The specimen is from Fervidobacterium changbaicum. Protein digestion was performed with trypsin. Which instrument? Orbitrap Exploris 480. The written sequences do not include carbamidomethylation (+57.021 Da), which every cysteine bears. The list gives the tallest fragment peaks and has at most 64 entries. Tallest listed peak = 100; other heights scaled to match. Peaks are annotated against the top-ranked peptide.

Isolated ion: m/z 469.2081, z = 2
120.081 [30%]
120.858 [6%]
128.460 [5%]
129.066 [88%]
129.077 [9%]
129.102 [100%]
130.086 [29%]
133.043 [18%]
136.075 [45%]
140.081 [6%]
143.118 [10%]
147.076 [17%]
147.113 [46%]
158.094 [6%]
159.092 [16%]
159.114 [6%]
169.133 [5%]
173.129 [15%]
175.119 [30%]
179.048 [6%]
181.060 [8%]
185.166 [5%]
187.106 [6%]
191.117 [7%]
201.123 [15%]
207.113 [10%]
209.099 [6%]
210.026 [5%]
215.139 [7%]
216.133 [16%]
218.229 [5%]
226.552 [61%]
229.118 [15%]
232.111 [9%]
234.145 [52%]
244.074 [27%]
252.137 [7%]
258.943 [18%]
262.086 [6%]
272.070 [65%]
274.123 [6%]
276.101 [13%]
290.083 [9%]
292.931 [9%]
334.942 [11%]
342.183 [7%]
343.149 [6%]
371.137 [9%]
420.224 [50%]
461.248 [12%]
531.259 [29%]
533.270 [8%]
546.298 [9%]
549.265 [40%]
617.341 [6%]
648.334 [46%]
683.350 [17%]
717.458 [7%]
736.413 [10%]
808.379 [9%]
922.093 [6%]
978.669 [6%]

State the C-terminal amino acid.
Lysine, K.

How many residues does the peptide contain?
Residues: 7.

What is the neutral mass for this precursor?
That works out to 936.402 Da: (m/z − 1.00728) × 2.

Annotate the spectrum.
y1-H2O at 129.10; y1-NH3 at 130.09; imm(C(cam)) at 133.04; y1 at 147.11; imm(W) at 159.09; y2-H2O at 216.13; y2 at 234.15; a2 at 262.09; b2-H2O at 272.07; b2 at 290.08; b3-H2O at 371.14; y3 at 420.22; y4-H2O at 531.26; y4 at 549.27; y5 at 648.33

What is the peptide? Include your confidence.
ECVEWSK (99%)